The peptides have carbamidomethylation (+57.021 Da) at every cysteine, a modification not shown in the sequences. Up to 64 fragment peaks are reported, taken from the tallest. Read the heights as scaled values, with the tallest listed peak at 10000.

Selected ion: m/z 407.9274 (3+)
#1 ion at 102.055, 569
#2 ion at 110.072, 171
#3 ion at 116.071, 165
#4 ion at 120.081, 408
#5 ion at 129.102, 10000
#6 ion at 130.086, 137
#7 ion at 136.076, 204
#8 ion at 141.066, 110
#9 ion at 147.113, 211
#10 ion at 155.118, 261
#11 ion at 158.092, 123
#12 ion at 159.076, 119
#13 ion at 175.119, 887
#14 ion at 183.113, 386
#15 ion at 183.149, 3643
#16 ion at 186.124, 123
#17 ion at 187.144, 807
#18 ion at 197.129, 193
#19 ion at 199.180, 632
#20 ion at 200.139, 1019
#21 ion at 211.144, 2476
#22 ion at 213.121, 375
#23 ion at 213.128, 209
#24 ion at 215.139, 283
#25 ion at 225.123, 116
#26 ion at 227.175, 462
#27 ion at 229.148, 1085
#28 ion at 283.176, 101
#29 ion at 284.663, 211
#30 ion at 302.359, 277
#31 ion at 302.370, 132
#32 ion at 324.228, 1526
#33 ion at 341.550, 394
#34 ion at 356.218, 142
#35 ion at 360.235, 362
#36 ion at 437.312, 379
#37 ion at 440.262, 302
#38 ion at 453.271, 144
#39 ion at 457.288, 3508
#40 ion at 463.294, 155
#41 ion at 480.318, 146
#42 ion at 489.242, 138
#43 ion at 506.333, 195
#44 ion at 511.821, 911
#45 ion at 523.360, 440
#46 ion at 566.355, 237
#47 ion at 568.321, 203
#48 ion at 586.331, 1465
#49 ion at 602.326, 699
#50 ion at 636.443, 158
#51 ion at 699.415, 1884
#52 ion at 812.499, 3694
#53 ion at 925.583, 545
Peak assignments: 102.055 Imm-E, 158.092 y1-NH3, 175.119 y1, 183.113 b2-NH3, 183.149 internal-PI-CO, 186.124 internal-GK, 197.129 b4-NH3 2+, 199.180 internal-IL-CO, 200.139 b2, 211.144 internal-PI, 227.175 internal-IL, 229.148 y4 2+, 283.176 internal-PGK, 284.663 y5-H2O 2+, 324.228 internal-PIL, 341.550 y9 3+, 356.218 internal-LIE, 360.235 y3, 437.312 internal-PILI, 440.262 y4-NH3, 453.271 internal-LIEP, 457.288 y4, 463.294 y8 2+, 506.333 b5-NH3, 511.821 y9 2+, 523.360 b5, 566.355 internal-PILIE, 568.321 y5-H2O, 586.331 y5, 636.443 b6, 699.415 y6, 812.499 y7, 925.583 y8
Possible peptides:
1) AKPILIEPGKR	0.98
Formula: C56H100N16O14
Error: -0.1 ppm
Backbone bonds with an ion: 8 of 10
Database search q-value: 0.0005
Order taken from the database: A1-K2, G9-K10

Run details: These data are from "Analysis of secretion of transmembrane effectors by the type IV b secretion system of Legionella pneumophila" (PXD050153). The biological material was derived from Legionella pneumophila. Protease for the digest: trypsin. For these measurements the instrument was Q Exactive and fragmentation was done by HCD.